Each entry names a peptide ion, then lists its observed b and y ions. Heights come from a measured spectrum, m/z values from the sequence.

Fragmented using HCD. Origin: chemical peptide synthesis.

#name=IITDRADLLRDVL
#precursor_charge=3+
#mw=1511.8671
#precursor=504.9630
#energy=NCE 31
- 132.102: 3 y1
- 227.175: 4 b2
- 502.298: 1 y4
- 535.819: 6 y9++
- 593.333: 3 y10++
- 615.382: 1 y5
- 641.859: 2 b11++
- 643.857: 100 y11++
- 691.394: 5 b12++
- 700.399: 37 y12++
- 728.466: 4 y6
- 785.415: 1 b7
- 843.493: 1 y7
- 914.531: 1 y8

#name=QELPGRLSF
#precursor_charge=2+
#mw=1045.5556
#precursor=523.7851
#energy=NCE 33
- 166.086: 6 y1
- 253.118: 3 y2
- 258.108: 17 b2
- 338.692: 34 y6++
- 371.193: 7 b3
- 395.235: 1 y7++
- 441.246: 6 b8++
- 522.303: 1 y4
- 579.325: 12 y5
- 676.378: 100 y6
- 681.368: 1 b6
- 789.462: 27 y7
- 918.504: 4 y8

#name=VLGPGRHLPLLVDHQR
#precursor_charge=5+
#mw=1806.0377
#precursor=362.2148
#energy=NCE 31
- 175.119: 31 y1
- 213.160: 12 b2
- 220.622: 20 y3++
- 278.135: 9 y4++
- 303.178: 24 y2
- 326.522: 13 y8+++
- 327.670: 13 y5++
- 359.211: 8 b7++
- 384.212: 27 y6++
- 415.753: 7 b8++
- 440.236: 100 y3
- 440.754: 14 y7++
- 464.280: 6 b9++
- 489.280: 17 y8++
- 532.302: 3 y14+++
- 555.263: 70 y4
- 580.357: 3 b6
- 654.332: 75 y5
- 717.415: 7 b7
- 767.416: 65 y6
- 880.500: 21 y7
- 977.553: 9 y8

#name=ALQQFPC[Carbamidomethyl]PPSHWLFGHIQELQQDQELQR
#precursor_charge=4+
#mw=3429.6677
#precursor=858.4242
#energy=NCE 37
- 175.119: 54 y1
- 185.128: 73 b2
- 273.156: 15 y4++
- 303.178: 22 y2
- 313.187: 46 b3
- 416.262: 30 y3
- 545.304: 19 y4
- 673.363: 100 y5
- 788.390: 49 y6
- 845.397: 11 b7
- 862.766: 17 y21+++
- 916.448: 56 y7
- 934.966: 6 y15++
- 991.508: 9 y16++
- 997.484: 8 y24+++
- 1044.507: 56 y8
- 1084.548: 13 y17++
- 1126.535: 13 b10
- 1157.591: 49 y9
- 1196.593: 11 y19++
- 1245.120: 12 y20++
- 1286.634: 40 y10
- 1293.646: 61 y21++
- 1414.692: 43 y11
- 1422.188: 8 y23++
- 1527.776: 22 y12
- 1721.857: 12 y14
- 1868.925: 8 y15